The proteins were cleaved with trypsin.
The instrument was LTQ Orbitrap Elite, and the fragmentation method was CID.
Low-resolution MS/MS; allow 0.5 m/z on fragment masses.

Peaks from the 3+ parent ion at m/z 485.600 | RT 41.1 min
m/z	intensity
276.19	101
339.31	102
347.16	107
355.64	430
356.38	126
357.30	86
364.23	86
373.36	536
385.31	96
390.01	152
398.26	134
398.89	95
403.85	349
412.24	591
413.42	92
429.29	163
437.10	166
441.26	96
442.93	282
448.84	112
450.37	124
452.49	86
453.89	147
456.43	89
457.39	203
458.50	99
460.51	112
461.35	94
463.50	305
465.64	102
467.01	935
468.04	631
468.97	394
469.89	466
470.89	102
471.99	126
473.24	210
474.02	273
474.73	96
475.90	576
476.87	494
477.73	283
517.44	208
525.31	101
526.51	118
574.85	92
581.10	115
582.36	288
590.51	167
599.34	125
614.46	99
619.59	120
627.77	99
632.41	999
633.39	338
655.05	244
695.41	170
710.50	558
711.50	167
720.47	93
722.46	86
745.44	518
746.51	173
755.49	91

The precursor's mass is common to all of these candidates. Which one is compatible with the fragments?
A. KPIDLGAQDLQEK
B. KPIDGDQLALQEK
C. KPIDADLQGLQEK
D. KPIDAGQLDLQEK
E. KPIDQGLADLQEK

D
Matched b and y ion counts: 12 for A, 10 for B, 12 for C, 19 for D and 13 for E.

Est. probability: 0.99
Identified fragments: y5 at 632.41 | b8^2 at 412.24 | b7 at 710.50 | y6^2 at 373.36 | y6 at 745.44 | b9^2 at 469.89 | b7^2 at 355.64 | y5 13C at 633.39 | b6 at 582.36 | b12^2 or y12-H2O^2 at 655.05 | y4 or b10-H2O^2 at 517.44 | y6 13C at 746.51 | b11^2 at 590.51 | b7 13C at 711.50 | b10^2 at 526.51 | b3 at 339.31 | y2 at 276.19 | b5 at 525.31